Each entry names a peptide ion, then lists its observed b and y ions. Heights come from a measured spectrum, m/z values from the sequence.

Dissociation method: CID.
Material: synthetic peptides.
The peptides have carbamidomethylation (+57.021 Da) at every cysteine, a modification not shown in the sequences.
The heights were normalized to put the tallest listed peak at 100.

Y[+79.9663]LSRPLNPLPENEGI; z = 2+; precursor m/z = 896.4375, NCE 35
357.121 2 b2
432.209 1 y4
600.254 8 b4
658.304 76 y6
674.865 2 y12(2+)
680.837 3 b11(2+)
718.381 6 y13(2+)
771.388 2 y7
802.379 20 b13(2+)
810.391 14 b6
830.890 9 b14(2+)
868.441 39 y8
924.434 34 b7
982.484 12 y9
1021.487 2 b8
1134.571 100 b9
1192.621 12 y11
1231.624 2 b10
1360.666 4 b11
1474.709 2 b12

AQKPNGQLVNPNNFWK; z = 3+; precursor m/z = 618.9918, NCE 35
200.103 8 b2
213.129 1 b4(2+)
240.634 2 y3(2+)
328.198 12 b3
333.192 4 y2
354.677 1 y5(2+)
362.690 3 b7(2+)
403.203 34 y6(2+)
419.233 12 b8(2+)
425.251 2 b4
460.225 48 y7(2+)
468.767 38 b9(2+)
480.261 4 y3
509.759 12 y8(2+)
525.788 58 b10(2+)
539.294 2 b5
566.301 7 y9(2+)
574.315 6 b11(2+)
594.303 4 y4
596.315 6 b6
630.330 2 y10(2+)
631.336 1 b12(2+)
688.357 4 b13(2+)
708.346 4 y5
724.374 12 b7
761.892 7 b14(2+)
764.389 26 y13(2+)
805.399 97 y6
828.436 37 y14(2+)
837.458 21 b8
854.931 4 b15(2+)
919.442 100 y7
936.526 18 b9
1018.510 15 y8
1050.569 8 b10
1131.595 2 y9

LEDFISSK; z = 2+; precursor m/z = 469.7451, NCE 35
234.145 2 y2
243.134 28 b2
321.177 9 y3
358.161 6 b3
434.261 6 y4
505.229 3 b4
581.329 8 y5
618.313 3 b5
696.356 100 y6
825.399 12 y7

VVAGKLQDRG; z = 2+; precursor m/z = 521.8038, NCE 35
199.144 11 b2
232.140 8 y2
270.181 2 b3
327.203 2 b4
347.167 4 y3
358.706 5 y6(2+)
387.217 16 y7(2+)
406.237 4 b8(2+)
422.735 100 y8(2+)
455.298 23 b5
472.270 31 y9(2+)
475.226 20 y4
484.288 11 b9(2+)
568.382 8 b6
588.310 39 y5
696.440 3 b7
716.405 9 y6
773.426 20 y7
811.467 13 b8
844.464 39 y8

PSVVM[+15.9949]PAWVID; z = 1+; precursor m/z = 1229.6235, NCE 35
383.229 4 b4
530.264 25 b5
532.277 2 y4
627.317 2 b6
698.354 19 b7
700.366 46 y6
847.402 7 y7
884.433 47 b8
983.502 89 b9
1045.539 2 y9
1096.586 100 b10

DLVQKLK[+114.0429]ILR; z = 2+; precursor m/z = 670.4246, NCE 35
229.118 11 b2
288.203 8 y2
328.187 9 b3
349.216 1 b6(2+)
378.758 1 y5(2+)
401.287 11 y3
442.806 7 y6(2+)
456.245 6 b4
470.285 5 b7(2+)
506.835 11 y7(2+)
526.827 6 b8(2+)
556.369 92 y8(2+)
583.369 15 b9(2+)
584.340 8 b5
612.911 55 y9(2+)
643.425 100 y4
697.424 14 b6
756.509 56 y5
884.604 34 y6
939.562 9 b7
1012.663 27 y7
1052.646 5 b8
1111.731 14 y8
1165.730 19 b9